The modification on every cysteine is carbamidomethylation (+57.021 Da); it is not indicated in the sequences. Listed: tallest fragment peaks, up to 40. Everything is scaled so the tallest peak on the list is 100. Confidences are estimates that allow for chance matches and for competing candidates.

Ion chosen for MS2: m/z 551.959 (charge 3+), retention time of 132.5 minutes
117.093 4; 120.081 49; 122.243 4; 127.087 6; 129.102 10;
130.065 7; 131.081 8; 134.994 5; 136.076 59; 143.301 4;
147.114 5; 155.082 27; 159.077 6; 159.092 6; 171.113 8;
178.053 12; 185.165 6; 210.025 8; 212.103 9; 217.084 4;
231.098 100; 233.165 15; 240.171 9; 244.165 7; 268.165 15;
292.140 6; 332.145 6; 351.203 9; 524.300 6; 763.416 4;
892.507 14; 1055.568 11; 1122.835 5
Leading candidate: FIGPHINLYPGLTPD (0.90)
Mods: none
Elemental formula: C79H116N18O21
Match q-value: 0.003
Protein match: Uncharacterized protein (LtaPh_0302100, A0A640K950)
Location: 472-486
Precursor neutral mass: 1652.855 Da
Marked peaks: y2 231.10, y3 332.15, b8 892.51, b9 1055.57, a2 233.17, internal GP-CO 127.09, internal GP 155.08, internal IG 171.11, internal IGP 268.17, internal GPH 292.14, F immonium 120.08, Y immonium 136.08

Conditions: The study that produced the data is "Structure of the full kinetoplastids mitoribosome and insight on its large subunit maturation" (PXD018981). The study's record names Leishmania tarentolae and Trypanosoma cruzi cruzi. The protease here was trypsin. The instrument was Q Exactive, and the fragmentation method was HCD.